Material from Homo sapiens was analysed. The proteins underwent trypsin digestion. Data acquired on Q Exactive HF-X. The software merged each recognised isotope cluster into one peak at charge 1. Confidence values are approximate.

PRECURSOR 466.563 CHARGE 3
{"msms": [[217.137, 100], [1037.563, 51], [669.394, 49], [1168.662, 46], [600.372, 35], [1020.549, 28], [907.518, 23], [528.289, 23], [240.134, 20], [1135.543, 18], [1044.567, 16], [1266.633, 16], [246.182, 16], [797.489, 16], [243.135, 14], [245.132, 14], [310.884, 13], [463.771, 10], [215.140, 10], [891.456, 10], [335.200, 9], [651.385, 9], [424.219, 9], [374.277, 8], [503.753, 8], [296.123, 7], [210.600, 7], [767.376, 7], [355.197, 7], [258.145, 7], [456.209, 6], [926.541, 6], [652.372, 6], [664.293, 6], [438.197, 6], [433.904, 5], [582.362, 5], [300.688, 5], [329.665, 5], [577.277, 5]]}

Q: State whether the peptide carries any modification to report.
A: Yes. Mods: phosphorylation on S6.

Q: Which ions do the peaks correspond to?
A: y2 (246.182); y3 (374.277); y5 (600.372); y5^2 (300.688); y6 (767.376); y9^2 (577.277); y10 (1266.633); b2 (245.132); y5-18 (582.362); y6-98 (669.394); y6-98^2 (335.200); y7-98 (797.489); y8-98 (926.541); y8-98^2 (463.771); y8-18^2 (503.753); y9-18 (1135.543); y9-98^2 (528.289); y10-98 (1168.662); a2 (217.137); p-98^3 (433.904); int LE-28 (215.140); int EK-18 (240.134); int LE (243.135); int EK (258.145); int PEK (355.197)

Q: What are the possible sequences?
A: MLEEKS(+79.97)PEKVK
Estimated confidence: very high, 99%
Close rivals: none found

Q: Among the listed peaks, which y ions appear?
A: y2, y3, y5, y6, y9 and y10.